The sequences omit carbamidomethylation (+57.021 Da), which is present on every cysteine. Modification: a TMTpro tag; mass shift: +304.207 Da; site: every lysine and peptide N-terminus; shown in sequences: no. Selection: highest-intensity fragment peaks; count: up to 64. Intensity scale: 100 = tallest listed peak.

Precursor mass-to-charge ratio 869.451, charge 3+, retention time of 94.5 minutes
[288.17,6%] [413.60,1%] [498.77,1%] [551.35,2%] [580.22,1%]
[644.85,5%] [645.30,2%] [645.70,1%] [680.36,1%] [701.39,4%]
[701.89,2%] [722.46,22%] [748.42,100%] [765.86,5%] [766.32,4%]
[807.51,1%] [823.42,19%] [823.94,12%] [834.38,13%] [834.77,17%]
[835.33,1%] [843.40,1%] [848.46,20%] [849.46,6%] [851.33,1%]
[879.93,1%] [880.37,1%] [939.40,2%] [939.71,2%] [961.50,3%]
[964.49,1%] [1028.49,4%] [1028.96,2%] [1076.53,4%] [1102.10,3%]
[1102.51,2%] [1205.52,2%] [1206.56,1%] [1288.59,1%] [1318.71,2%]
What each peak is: 551.35 y4; 644.85 b9^2; 680.36 y5; 701.39 b10^2; 765.86 b11^2; 823.42 b12^2; 834.77 y14^2; 848.46 y7; 849.46 y7 isotope; 961.50 y8; 1028.49 b16^2; 1076.53 y9; 1102.10 b17^2; 1205.52 y10; 1206.56 y10 isotope; 1318.71 y11
Peptide: HVDLGIGYELEDLPAEFTQR
Conf.: 99%
Modifications: only the fixed ones
Theoretical neutral mass: 2605.3349 Da
Intensity explained: 35%
Bonds covered: 9 of 19
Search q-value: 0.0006
Source protein: Maleylpyruvate isomerase, mycothiol-dependent (KY5_1889, A0A291Q5Z9)
Species: Streptomyces formicae
Observed mass: 2605.331 Da
Order taken from the database: H1-I6, G7-E9, P14-A15, T18-R20

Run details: Sample origin: Streptomyces formicae. Conditions of this sample: material: whole-cell biomass; medium: SFM agar; time: 5 days growth. Proteins were cut into peptides with trypsin. Fragmentation: CID; instrument: Orbitrap Eclipse. Fragments were measured at unit resolution, so match them within 0.5 m/z.